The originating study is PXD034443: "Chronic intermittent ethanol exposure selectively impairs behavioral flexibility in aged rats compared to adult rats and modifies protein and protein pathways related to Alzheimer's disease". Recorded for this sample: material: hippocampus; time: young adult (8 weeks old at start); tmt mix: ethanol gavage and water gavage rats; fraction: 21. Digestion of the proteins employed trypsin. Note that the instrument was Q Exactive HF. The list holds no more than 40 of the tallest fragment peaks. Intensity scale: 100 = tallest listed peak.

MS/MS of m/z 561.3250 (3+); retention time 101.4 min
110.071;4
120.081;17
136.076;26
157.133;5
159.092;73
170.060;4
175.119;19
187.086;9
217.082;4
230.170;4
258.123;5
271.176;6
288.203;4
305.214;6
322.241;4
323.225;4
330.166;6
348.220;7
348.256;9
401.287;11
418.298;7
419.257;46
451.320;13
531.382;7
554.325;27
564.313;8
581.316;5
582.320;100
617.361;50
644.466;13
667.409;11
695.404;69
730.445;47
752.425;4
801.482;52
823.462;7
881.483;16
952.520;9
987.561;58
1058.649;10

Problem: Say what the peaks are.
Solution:
m/z 582.320: b2
m/z 159.092: imm. W
m/z 695.404: b3
m/z 987.561: y8
m/z 801.482: y7
m/z 617.361: y5
m/z 730.445: y6
m/z 419.257: b1
m/z 554.325: a2
m/z 136.076: imm. Y
m/z 175.119: y1
m/z 881.483: b4
m/z 667.409: a3
m/z 401.287: y3
m/z 952.520: b5
m/z 564.313: b2-H2O
m/z 305.214: tag ion
m/z 271.176: y2-NH3
m/z 330.166: int LSE
m/z 258.123: int WA
m/z 288.203: y2
m/z 217.082: int SE

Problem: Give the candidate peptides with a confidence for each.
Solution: [TMTpro]-NYIWALSEILR
How sure: near certain, 99%

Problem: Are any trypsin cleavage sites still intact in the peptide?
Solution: None.